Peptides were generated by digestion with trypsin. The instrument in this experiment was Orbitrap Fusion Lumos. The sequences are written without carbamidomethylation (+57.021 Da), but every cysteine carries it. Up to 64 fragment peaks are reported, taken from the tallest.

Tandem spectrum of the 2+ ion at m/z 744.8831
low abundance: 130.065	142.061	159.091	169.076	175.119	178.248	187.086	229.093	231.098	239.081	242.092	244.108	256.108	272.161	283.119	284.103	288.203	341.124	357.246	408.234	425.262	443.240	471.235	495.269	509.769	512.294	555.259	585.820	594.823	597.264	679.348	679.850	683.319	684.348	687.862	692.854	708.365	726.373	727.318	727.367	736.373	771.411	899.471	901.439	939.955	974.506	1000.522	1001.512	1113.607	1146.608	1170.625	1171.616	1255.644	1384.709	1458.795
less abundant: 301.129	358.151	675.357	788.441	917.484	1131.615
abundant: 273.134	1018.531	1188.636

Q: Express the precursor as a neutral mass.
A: In daltons, 1487.752, from (m/z − 1.00728) × 2.

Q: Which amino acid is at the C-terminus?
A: Arginine (R)

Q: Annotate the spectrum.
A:
y10 1188.636
y8 1018.531
a2 273.134
b2 301.129
b3 358.151
y5 675.357
y6 788.441
y7 917.484
y9 1131.615
imm(W) 159.091
y4 512.294
b2-NH3 284.103
y1 175.119
y3 425.262
y10-NH3 1171.616
y10-H2O 1170.625
y11-NH3 2+ iso1 679.850
y8-NH3 1001.512
y2 288.203
y11-NH3 2+ 679.348
b3-NH3 341.124
b2-H2O 283.119
WG internal 244.108
y7-H2O 899.471
y8 2+ 509.769
parent-NH3 2+ 736.373
y3-NH3 408.234
y10 2+ 594.823
b4 471.235
GLT internal 272.161
y8-H2O 1000.522
b5-NH3 555.259
y10-H2O 2+ 585.820
y11 2+ 687.862
b6-H2O 683.319
a4 443.240
y4-NH3 495.269
y6-NH3 771.411
y9-H2O 1113.607
TE internal 231.098

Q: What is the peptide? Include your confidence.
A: NWGLTELYSHLR 99%